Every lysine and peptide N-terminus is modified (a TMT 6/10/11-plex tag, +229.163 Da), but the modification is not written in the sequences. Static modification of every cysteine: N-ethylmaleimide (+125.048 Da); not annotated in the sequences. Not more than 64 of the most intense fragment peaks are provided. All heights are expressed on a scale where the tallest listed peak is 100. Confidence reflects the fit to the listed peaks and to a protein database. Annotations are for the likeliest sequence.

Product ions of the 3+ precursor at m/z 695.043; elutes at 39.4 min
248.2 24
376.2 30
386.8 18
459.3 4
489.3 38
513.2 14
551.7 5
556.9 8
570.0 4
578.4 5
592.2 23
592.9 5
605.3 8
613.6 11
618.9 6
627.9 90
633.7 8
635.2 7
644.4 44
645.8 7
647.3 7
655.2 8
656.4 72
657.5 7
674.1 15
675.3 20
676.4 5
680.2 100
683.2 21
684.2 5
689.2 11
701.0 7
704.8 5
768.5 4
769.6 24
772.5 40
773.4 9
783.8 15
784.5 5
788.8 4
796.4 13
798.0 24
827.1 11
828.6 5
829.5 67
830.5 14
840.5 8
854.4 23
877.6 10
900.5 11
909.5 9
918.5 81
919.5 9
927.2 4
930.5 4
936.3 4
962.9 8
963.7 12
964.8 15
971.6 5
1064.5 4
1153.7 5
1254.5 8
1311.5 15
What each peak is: 376.2 is y1, 386.8 is y4^2, 489.3 is y2, 513.2 is b6^2, 556.9 is b7^2, 592.2 is b8^2, 618.9 is b9-H2O^2, 627.9 is b9^2, 647.3 is b10-H2O^2, 656.4 is b10^2, 675.3 is y3, 676.4 is y3 M+1, 689.2 is precursor-H2O^3, 704.8 is b11^2, 772.5 is y4, 773.4 is y4 M+1, 798.0 is b12^2, 829.5 is y5, 830.5 is y5 M+1, 854.4 is b13^2, 900.5 is y6, 971.6 is y7, 1153.7 is y9-H2O, 1254.5 is b9, 1311.5 is b10
Rank 1: CTTDHISAAGPWLK, 99%
Mods: only the fixed ones; Theoretical neutral mass: 2082.0974 Da; Matched intensity: 51%; Cleavages seen: 8 of 13; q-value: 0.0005; Protein: Aconitate hydratase, mitochondrial (Aco2, Q99KI0); Position in protein: 592-605; Species: Mus musculus; Neutral mass: 2082.107 Da

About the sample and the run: Organism(s): Mus musculus. Proteolysis: trypsin. The measurements used LTQ Orbitrap Velos as the mass spectrometer and CID for fragmentation. Fragment tolerance: 0.5 m/z.